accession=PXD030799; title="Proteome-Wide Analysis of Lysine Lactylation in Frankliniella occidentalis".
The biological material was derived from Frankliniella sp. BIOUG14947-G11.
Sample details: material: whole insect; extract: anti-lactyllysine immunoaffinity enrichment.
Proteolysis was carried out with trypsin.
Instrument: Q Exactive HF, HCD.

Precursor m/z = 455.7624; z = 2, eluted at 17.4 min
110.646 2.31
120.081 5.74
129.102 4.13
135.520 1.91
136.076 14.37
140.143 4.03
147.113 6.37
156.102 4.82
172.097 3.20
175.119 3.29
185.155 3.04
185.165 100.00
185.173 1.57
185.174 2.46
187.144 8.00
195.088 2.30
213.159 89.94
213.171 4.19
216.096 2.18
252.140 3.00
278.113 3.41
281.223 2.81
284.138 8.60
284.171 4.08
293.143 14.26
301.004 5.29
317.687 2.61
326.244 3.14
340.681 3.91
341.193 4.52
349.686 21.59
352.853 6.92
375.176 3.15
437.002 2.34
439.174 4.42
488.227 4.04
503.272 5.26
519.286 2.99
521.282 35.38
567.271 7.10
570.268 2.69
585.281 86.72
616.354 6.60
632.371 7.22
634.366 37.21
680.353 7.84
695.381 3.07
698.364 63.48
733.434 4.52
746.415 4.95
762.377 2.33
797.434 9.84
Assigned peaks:
  129.10 y1-18
  147.11 y1
  185.17 a2
  195.09 internal-GH
  213.16 b2
  284.17 y2
  293.14 y5^2
  317.69 y6-64^2
  326.24 b3
  341.19 y3
  349.69 y6^2
  439.17 internal-PM[Oxidation]GH
  488.23 y4
  521.28 y5-64
  585.28 y5
  634.37 y6-64
  698.36 y6
  733.43 y7-64
  797.43 y7
Shortlist: {"LVLPM[Oxidation]GHK": "secure"}
Modifications: oxidation on M5
Chemical formula: C41H71N11O10S
Calculated mass: 909.5106 Da
Bond coverage: 7 of 7
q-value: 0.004
Residues the ladder does not order: none